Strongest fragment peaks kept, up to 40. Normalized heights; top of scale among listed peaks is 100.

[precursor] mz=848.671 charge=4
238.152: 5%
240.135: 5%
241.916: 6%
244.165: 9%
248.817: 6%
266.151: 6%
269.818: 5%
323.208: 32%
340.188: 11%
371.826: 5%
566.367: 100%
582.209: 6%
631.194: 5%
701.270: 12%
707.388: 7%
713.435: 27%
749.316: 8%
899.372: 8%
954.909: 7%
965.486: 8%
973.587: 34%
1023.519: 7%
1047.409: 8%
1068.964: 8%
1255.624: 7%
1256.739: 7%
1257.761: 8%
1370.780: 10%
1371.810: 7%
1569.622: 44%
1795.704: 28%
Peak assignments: y2 +PK (244.165), y5 +PPK (566.367), y6 +F (713.435), y8 +FL (973.587), y11 +PSV (1256.739), y13 +GG (1370.780), b11++ (701.270), b13 +PA (1569.622), b15 +PE (1795.704), b16++ +L (954.909), internal PAP (266.151), internal PPK (323.208), internal PEL (340.188)
Putative peptide: [+57.0215]-SC[+57.0215]DKTHTC[+57.0215]PPC[+57.0215]PAPELLGGPSVFLFPPKPK (doubtful, 25%); else SC[+57.0215]DKTH[+57.0215]TC[+57.0215]PPC[+57.0215]PAPELLGGPSVFLFPPKPK (doubtful, 5%)
The doubt is over which residue is modified.
Precursor neutral mass: 3390.655 Da

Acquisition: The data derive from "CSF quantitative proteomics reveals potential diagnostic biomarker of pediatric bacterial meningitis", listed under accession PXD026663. The sample originates from Homo sapiens. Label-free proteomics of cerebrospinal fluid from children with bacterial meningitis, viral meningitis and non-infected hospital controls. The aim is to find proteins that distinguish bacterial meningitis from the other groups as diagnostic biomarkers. The sample: material: cerebrospinal fluid. Proteolytic enzyme: trypsin. Mass spectrometer: Q Exactive. Charge deconvolution was applied to those fragments whose charge was readable.